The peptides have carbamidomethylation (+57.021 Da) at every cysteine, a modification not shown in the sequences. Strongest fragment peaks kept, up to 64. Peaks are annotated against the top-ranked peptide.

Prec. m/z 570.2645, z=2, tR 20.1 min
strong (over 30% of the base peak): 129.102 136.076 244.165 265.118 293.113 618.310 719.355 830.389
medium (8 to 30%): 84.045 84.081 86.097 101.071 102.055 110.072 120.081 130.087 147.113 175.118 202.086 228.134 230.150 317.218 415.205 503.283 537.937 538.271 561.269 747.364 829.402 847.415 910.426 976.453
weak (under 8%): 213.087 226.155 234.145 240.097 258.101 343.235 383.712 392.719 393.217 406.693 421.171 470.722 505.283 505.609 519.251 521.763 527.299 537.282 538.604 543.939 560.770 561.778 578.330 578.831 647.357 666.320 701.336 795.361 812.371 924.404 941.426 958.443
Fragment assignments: 136.076 [immonium Y], 265.118 [a2], 129.102 [y1-H2O], 618.310 [y6], 719.355 [y7], 830.389 [y8-NH3], 293.113 [b2], 147.113 [y1], 101.071 [immonium Q], 847.415 [y8], 84.081 [immonium K-NH3], 503.283 [y5], 415.205 [y8-H2O^2], 86.097 [immonium L/I], 84.045 [immonium E-H2O], 317.218 [y3], 976.453 [y9], 102.055 [immonium E], 829.402 [y8-H2O], 130.087 [y1-NH3], 958.443 [y9-H2O], 421.171 [b3]
Best hit: YEQTN[Deamidated]GEGLK, probability 99%
Molecular formula: C48H74N12O20 | Monoisotopic mass: 1138.5142 Da | Matched intensity: 64% | Source protein: Uncharacterized protein (100114423, A0A7M6UDL5) | Position in protein: 194-203

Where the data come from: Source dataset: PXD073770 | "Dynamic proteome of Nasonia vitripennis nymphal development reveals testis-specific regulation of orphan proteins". Source species: Nasonia vitripennis. Proteolysis: trypsin. Measurements were performed with Q Exactive HF as the instrument.